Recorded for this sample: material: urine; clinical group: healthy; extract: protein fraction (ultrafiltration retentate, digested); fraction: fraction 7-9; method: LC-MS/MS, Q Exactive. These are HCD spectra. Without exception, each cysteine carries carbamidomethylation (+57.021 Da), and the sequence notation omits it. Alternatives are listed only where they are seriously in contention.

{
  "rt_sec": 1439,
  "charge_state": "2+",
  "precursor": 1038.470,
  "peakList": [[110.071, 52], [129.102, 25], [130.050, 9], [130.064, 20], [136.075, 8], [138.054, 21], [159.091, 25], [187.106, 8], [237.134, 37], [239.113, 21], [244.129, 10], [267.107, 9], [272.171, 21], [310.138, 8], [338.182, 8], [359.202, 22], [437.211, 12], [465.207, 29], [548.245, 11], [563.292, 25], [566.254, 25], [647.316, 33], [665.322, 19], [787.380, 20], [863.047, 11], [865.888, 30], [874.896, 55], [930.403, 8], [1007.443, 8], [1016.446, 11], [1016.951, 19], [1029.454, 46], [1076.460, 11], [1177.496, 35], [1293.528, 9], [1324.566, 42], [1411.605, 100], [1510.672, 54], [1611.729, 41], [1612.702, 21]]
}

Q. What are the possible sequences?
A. TPQ[Deamidated]HTVSFTCESHGFSPR
ID confidence: 99%

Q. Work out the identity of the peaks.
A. 272.171 is y(2) | 359.202 is y(3) | 563.292 is y(5) | 787.380 is y(7) | 1076.460 is y(9) | 1177.496 is y(10) | 1324.566 is y(11) | 1411.605 is y(12) | 1510.672 is y(13) | 1611.729 is y(14) | 874.896 is y(15)²⁺ | 465.207 is b(4) | 566.254 is b(5) | 665.322 is b(6) | 865.888 is y(15)-H2O²⁺ | 930.403 is y(16)-H2O²⁺ | 310.138 is b(3)-H2O | 548.245 is b(5)-H2O | 647.316 is b(6)-H2O | 437.211 is a(4) | 1029.454 is precursor-H2O²⁺ | 187.106 is int VS | 239.113 is int HT | 267.107 is int Q[Deamidated]H | 338.182 is int HTV | 110.071 is imm. H

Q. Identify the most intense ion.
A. mz=1411.605; ion=y(12); description=the last 12 residues (SFTCESHGFSPR), charge 1+

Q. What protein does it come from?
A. Tyrosine-protein phosphatase non-receptor type substrate 1 (SIRPA, P78324), residues 161 to 178 (other genes whose proteins hold it: 1).